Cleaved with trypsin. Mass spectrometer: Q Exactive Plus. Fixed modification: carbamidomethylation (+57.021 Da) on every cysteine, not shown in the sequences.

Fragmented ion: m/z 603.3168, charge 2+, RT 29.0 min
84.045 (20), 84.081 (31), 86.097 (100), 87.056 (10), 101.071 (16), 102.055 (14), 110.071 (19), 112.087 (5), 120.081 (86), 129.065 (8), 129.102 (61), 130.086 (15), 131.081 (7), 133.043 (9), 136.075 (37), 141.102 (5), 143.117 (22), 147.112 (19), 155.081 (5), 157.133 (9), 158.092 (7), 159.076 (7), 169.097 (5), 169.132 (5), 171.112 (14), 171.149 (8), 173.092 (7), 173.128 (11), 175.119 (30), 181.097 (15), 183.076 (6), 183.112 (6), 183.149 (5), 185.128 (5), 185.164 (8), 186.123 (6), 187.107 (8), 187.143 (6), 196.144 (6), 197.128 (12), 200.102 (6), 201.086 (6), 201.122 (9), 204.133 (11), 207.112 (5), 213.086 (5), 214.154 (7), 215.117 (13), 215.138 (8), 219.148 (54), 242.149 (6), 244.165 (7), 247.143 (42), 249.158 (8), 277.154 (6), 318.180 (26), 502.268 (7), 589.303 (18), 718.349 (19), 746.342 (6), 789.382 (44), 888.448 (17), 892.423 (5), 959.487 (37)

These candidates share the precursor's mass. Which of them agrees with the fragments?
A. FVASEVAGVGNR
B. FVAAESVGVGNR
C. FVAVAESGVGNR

C; FVAVAESGVGNR. Matching the b and y ions to the spectrum gives 6 for A, 6 for B and 9 for C.

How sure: high, 99%
Peak identities: immonium E-H2O (84.045) | immonium N (87.056) | immonium E (102.055) | immonium R-NH3 (112.087) | immonium F (120.081) | y1-NH3+ (158.092) | y1+ (175.119) | a2+ (219.148) | AVA internal (242.149) | b2+ (247.143) | b3+ (318.180) | y5+ (502.268) | y6+ (589.303) | y7+ (718.349) | y8+ (789.382) | y9+ (888.448) | y10+ (959.487)